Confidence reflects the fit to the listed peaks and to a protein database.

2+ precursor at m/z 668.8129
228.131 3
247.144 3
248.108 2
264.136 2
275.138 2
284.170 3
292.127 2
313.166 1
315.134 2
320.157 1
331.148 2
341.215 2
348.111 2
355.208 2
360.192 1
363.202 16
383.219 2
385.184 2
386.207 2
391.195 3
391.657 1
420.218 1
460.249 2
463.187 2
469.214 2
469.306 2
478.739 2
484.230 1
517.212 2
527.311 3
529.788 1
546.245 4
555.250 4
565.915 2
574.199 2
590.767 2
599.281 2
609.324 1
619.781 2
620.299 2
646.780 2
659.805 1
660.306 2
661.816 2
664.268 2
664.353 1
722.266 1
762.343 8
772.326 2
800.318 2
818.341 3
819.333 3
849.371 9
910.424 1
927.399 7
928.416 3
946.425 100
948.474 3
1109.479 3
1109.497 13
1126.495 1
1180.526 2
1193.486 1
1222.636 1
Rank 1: VGAYPSYDEAHK [0.99]
Molecular formula: C60H85N15O20; Mass error: +1.3 ppm; Share of listed intensity explained: 66%; From protein: Inositol monophosphatase (CCNA_00309, A0A0H3C6H7); Residues: 35-46; Taxon: Caulobacter vibrioides; Observed mass: 1335.611 Da; Order not fixed by the main ion series: V1-G2, D8-E9, H11-K12
Fragment matches: [(284.170, "y2"), (355.208, "y3"), (599.281, "y5"), (762.343, "y6"), (849.371, "y7"), (946.425, "y8"), (1109.497, "y9"), (555.250, "y9^2"), (1180.526, "y10"), (590.767, "y10^2"), (228.131, "b3"), (391.195, "b4"), (928.416, "y8-H2O"), (546.245, "y9-H2O^2"), (363.202, "a4"), (659.805, "precursor-H2O^2"), (660.306, "precursor-NH3^2"), (292.127, "int(GAY)")]

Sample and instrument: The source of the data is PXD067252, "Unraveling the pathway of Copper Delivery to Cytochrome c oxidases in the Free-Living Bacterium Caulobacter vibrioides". The sample material stems from Caulobacter vibrioides NA1000. Conditions of this sample: strain: NA1000; material: whole cells. Proteins were proteolysed with trypsin. Spectrometer: timsTOF Pro.